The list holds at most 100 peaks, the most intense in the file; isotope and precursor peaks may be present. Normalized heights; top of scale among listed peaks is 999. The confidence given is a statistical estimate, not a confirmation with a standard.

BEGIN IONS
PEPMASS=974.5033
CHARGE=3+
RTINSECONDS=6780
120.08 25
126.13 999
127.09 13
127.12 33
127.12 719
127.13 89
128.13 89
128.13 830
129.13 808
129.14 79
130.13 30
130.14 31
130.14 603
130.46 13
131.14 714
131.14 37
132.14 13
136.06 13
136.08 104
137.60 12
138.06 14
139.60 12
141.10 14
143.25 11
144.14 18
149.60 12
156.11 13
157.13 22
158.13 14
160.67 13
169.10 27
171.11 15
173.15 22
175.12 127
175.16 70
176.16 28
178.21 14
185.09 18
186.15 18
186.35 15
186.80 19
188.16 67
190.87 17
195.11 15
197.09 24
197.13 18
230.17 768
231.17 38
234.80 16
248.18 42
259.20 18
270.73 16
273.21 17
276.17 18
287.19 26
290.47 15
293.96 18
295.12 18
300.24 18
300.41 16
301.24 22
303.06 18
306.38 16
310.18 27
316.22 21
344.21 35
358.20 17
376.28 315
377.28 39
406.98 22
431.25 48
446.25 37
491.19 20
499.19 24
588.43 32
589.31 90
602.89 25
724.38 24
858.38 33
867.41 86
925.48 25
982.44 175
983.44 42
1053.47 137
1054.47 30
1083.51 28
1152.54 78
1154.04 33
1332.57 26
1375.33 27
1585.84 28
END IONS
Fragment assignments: 126.13 is reporter ion; 128.13 is reporter ion; 129.13 is reporter ion; 230.17 is cleaved tag; 127.12 is reporter ion; 131.14 is reporter ion; 130.14 is reporter ion; 376.28 is y1; 982.44 is b8; 1053.47 is b9; 136.08 is imm Y; 589.31 is b5; 128.13 is reporter ion; 127.13 is reporter ion; 867.41 is b7; 129.14 is reporter ion; 1152.54 is b10; 431.25 is b3; 983.44 is b8 isotope; 377.28 is y1 isotope; 231.17 is cleaved tag isotope; 131.14 is reporter ion; 344.21 is b2; 127.12 is reporter ion; 588.43 is y3; 130.14 is reporter ion; 1054.47 is b9 isotope; 130.13 is reporter ion; 1585.84 is y13; 287.19 is b1; 316.22 is a2; 259.20 is a1; 132.14 is reporter ion isotope
Hits:
1) (+229.16)-GGSTGYDN(+0.98)AVALPAGGRGDEEELVK(+229.16) 90%
Mods: a TMT 6/10/11-plex tag on the N-terminus, deamidation on N8 and a TMT 6/10/11-plex tag on K25
Molecular formula: C119[13C]8H203N31[15N]2O45
Calculated mass: 2920.4820 Da
Explained intensity: 84%
Bond coverage: 11 of 24

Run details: Sample species: Arabidopsis thaliana. Experimental condition: material: leaf thylakoid membrane; extract: phosphopeptides (Fe3+-NTA IMAC enrichment); fraction: 03. Proteins were subjected to digestion with trypsin. Data acquired on Q Exactive.